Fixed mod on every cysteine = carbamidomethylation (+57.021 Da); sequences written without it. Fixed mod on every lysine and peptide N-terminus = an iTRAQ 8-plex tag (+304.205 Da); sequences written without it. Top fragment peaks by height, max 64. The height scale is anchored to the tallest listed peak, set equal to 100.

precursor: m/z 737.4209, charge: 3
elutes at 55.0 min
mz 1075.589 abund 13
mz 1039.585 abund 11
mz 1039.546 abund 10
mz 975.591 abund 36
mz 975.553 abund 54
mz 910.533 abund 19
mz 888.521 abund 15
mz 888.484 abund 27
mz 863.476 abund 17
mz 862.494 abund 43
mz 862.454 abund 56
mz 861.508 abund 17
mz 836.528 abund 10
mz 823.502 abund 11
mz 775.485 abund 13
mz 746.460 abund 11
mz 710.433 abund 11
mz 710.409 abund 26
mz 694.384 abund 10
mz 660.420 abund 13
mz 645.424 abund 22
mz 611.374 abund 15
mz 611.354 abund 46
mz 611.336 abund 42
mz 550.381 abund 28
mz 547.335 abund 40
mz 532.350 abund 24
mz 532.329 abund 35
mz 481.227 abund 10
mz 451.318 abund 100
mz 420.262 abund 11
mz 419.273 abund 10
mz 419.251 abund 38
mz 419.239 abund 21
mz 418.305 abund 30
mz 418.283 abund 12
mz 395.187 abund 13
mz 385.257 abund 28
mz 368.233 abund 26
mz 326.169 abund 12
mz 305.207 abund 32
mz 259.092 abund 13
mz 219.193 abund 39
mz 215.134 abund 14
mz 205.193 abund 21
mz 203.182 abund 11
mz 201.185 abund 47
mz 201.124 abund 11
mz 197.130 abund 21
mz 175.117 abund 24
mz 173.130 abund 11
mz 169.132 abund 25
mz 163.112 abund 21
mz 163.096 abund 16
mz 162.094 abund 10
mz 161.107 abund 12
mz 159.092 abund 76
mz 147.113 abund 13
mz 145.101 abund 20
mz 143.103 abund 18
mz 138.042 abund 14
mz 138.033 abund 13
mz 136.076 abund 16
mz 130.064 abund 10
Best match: LELSDIPVESLVPEPLR
Confidence: 0.99
Calculated mass: 2209.2513 Da
Matched intensity: 25%
Order not shown by the fragments: L1-E2, S4-D5, P7-V8, P13-E14, P15-L16
Peak annotations: [(175.117, "y1"), (326.169, "int DIP"), (368.233, "y3-NH3"), (385.257, "y3"), (547.335, "b2"), (611.354, "y5"), (660.420, "b3"), (710.409, "y6"), (823.502, "y7"), (862.494, "b5"), (888.484, "y16-NH3 2+"), (910.533, "y8"), (975.553, "b6"), (1039.585, "y9")]

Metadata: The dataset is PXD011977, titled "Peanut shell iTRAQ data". In terms of species, the sample is from Arachis hypogaea. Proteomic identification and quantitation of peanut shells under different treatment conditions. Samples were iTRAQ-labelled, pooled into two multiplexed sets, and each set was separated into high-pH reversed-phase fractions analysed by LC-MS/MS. Sample details: run type: fraction series; material: shell; extract: high-pH reversed-phase peptide fraction; itraq channels: mixed treatment conditions. Protein cleavage by trypsin. For these measurements the instrument was TripleTOF 5600.